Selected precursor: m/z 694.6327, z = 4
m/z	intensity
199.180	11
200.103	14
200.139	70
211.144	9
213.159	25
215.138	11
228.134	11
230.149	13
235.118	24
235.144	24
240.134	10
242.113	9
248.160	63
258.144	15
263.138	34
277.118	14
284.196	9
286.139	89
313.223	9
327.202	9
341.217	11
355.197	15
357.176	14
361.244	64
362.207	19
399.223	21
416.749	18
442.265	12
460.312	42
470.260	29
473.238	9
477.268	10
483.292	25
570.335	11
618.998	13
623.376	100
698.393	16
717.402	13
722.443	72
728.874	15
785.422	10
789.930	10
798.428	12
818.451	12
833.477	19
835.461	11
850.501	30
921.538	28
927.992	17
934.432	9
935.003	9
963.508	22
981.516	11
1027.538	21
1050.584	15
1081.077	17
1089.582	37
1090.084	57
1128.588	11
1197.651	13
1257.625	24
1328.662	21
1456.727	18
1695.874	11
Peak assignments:
248.160 → y2
361.244 → y3
460.312 → y4
623.376 → y5
722.443 → y6
850.501 → y7
921.538 → y8
1050.584 → y9
1197.651 → y10
1695.874 → y14
1089.582 → y19(2+)
286.139 → b3
399.223 → b4
470.260 → b5
789.930 → b15(2+)
927.992 → b17(2+)
618.998 → b17(3+)
963.508 → b18(2+)
1027.538 → b19(2+)
230.149 → y2-H2O
833.477 → y7-NH3
416.749 → y7-H2O(2+)
1081.077 → y19-NH3(2+)
258.144 → a3
442.265 → a5
200.103 → AQ internal
200.139 → AK internal
213.159 → VL internal
215.138 → LT internal
228.134 → QV internal
235.118 → PH internal
235.144 → VY-CO internal
242.113 → PGS internal
263.138 → VY internal
277.118 → FE internal
284.196 → VLA internal
313.223 → LAK internal
355.197 → PGSI internal
362.207 → VYV internal
477.268 → YVLT internal
483.292 → PGSIK internal
1090.084 → y19(2+) isotope
Best match: GQ(deam)VLAKPGSIKPHTYFEAQVYVLTK - 0.98
Modified residues: deamidation on Q2
Elemental formula: C130H203N31O36
Calculated mass: 2774.5007 Da
Precursor error: +0.4 ppm
Matched intensity: 81%
Cleavages seen: 14 of 24
Precursor neutral mass: 2774.502 Da

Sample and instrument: Experimental condition: organism: SEM1b microbial consortium (Ruminiclostridium thermocellum, Coprothermobacter proteolyticus, Methanothermobacter thermautotrophicus and others); material: cells from culture; medium: spruce cellulose medium; time: 13 h. Protease: trypsin. Note that the data were acquired on Q Exactive with HCD fragmentation.